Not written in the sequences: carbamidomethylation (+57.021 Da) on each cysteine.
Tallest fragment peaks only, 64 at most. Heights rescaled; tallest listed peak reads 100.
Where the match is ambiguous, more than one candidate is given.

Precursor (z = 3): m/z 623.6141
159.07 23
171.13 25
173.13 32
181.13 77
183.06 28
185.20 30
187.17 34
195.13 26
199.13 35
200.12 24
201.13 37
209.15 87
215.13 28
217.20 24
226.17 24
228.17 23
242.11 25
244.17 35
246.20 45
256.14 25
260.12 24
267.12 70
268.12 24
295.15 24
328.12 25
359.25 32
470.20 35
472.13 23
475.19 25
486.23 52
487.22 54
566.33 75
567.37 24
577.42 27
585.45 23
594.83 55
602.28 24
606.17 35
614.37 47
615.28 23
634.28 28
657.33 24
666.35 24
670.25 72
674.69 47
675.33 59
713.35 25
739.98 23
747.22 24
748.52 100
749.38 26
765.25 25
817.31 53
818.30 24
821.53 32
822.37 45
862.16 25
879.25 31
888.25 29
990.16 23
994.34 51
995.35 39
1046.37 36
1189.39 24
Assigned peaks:
y2 +VK	246.20
y3 +L	359.25
y4 +Q	487.22
y4++	244.17
y5 +D	602.28
y6 +Y	765.25
y7 +N	879.25
y8 +D	994.34
y9++ +H	566.33
y10++ +G	594.83
y11++ +C	674.69
y12++ +F	748.52
y13++ +F	822.37
b8	990.16
b10++ +NY	634.28
y2-H2O	228.17
a2	199.13
y8 iso1	995.35
Leading candidate: EPFFCGHDNYDQLVK
Est. probability: 99%
Matched intensity: 33%
Bond coverage: 12 of 14
Measured neutral mass: 1867.820 Da

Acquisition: Sample origin: Plasmodium berghei anka. Experimental condition: strain: ANKA; extract: anti-HA co-immunoprecipitation. Fragment m/z values are accurate only to about 0.5.